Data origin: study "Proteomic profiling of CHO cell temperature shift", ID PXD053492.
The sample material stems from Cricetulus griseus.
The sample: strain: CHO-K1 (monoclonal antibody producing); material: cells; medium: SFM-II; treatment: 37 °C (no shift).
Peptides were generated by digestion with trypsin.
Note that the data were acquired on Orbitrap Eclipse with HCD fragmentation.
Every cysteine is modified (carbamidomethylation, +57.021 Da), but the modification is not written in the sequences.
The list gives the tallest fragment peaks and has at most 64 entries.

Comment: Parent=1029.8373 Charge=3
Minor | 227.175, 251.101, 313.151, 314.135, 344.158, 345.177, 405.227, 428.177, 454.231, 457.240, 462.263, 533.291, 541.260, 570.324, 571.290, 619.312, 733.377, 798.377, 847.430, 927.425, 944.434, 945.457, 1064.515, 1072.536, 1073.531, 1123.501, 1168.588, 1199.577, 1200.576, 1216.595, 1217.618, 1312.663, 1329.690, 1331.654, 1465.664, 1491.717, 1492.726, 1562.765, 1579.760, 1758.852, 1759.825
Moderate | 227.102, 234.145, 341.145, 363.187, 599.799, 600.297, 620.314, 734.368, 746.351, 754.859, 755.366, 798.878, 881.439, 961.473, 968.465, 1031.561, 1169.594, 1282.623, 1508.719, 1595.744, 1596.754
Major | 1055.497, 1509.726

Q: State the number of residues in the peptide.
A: 28 residues long.

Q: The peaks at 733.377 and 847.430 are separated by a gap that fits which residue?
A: The gap amounts to 114.053; the matching residue is asparagine (N) at residue mass 114.043.

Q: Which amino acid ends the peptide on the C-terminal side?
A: K, lysine.

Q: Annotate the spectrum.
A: y2 +SK = 234.145, y3 +E = 363.187, y4 +V = 462.263, y5 +A = 533.291, y6 +S = 620.314, y7 +N = 734.368, y8 +F = 881.439, y9 +S = 968.465, y10 +S = 1055.497, y11 +I = 1168.588, y12 +N = 1282.623, y14 +PE = 1508.719, y14^2 = 754.859, y15 +S = 1595.744, y15^2 = 798.377, b2 +II = 227.175, b5 +TNQ = 570.324, b6 +Y = 733.377, b7 +N = 847.430, b8 +N = 961.473, b11 +PTG = 1216.595, b12 +L = 1329.690, b13 +Y = 1492.726, b14 +S = 1579.760, y3-H2O = 345.177, y14-NH3^2 = 746.351, b8-NH3 = 944.434, b11-NH3 = 1199.577, b12-NH3 = 1312.663, b14-NH3 = 1562.765, int. PE = 227.102, int. YS = 251.101, int. NPT = 313.151, int. SPE = 314.135, int. PEN = 341.145, int. TNQ = 344.158, int. SPEN = 428.177, int. PENI = 454.231, int. ITNQ = 457.240, int. PENIS = 541.260, int. PTGLYS = 619.312, y14^2 M+1 = 755.366, y15^2 M+1 = 798.878, y11 M+1 = 1169.594, b11-NH3 M+1 = 1200.576, y14 M+1 = 1509.726, y15 M+1 = 1596.754

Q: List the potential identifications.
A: IITNQYNNPTGLYSPENISSFNSAVESK, probability 99%